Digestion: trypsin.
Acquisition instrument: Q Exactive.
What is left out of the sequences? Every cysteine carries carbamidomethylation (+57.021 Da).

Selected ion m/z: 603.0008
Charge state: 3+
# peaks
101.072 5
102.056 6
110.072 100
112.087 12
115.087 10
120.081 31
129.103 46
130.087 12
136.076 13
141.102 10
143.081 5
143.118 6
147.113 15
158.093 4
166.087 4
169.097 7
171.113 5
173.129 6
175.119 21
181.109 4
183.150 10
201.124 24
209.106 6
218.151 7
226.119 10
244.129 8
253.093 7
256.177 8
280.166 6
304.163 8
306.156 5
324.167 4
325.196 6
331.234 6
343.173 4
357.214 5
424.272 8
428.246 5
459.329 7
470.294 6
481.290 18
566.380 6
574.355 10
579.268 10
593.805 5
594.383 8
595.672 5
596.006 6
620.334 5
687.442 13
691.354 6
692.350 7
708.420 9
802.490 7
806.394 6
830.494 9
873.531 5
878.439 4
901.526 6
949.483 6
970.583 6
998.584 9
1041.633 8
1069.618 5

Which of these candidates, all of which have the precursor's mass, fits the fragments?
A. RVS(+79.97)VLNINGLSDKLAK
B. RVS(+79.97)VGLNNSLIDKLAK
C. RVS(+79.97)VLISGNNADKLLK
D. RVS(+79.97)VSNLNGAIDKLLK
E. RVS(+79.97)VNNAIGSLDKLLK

B
The b and y ion matches total 6 for A, 10 for B, 3 for C, 2 for D and 3 for E.

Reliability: 0.99
Annotated peaks: y1 = 147.113; y2 = 218.151; y3 = 331.234; y4 = 459.329; y5 = 574.355; y6 = 687.442; b2 = 256.177; b5 = 579.268; b6 = 692.350; b7 = 806.394; y1-H2O = 129.103; y1-NH3 = 130.087; y2-NH3 = 201.124; b2-NH3 2+ = 120.081; b3-H3PO4 = 325.196; b4-H3PO4 = 424.272; b5-H3PO4 = 481.290; b7-H3PO4 = 708.420; internal IDK = 357.214; immonium R-NH3 = 112.087